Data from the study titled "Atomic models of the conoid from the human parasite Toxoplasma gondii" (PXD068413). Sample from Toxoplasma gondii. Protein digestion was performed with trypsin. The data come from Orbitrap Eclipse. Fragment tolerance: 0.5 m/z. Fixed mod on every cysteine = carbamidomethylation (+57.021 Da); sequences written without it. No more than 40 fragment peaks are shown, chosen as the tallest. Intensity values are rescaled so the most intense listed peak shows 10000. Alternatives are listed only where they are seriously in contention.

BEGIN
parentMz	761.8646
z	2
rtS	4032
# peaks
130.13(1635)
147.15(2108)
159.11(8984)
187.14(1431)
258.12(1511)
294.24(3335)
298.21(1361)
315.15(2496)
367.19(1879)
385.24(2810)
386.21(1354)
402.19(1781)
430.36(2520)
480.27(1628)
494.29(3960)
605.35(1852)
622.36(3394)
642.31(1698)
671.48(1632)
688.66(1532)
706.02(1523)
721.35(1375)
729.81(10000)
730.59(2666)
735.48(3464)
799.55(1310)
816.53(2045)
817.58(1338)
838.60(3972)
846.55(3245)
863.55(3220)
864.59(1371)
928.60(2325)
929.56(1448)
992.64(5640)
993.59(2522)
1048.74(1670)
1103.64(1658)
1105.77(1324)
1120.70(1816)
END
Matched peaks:
147.15 → y1 +K
294.24 → y2 +M(+15.99)
494.29 → y4 +SL
622.36 → y5 +Q
735.48 → y6 +I
863.55 → y7 +Q
992.64 → y8 +E
1120.70 → y9 +Q
130.13 → y1-NH3
605.35 → y5-NH3
846.55 → y7-NH3
1103.64 → y9-NH3
385.24 → b3-H2O
642.31 → b5-H2O
159.11 → W immonium
864.59 → y7+i
993.59 → y8+i
First choice: ESWQEQIQSLM(+15.99)K
Posterior probability: 99%
Other contenders: none
PTMs: oxidation on M11 | Chemical formula: C65H103N17O23S | Intensity explained: 51% | Cleavages seen: 8 of 11 | Source protein: Uncharacterized protein (TGME49_249970, A0A125YY72) | Taxon: Toxoplasma gondii | Measured neutral mass: 1521.715 Da | Order not fixed by the main ion series: E1-W3, S9-L10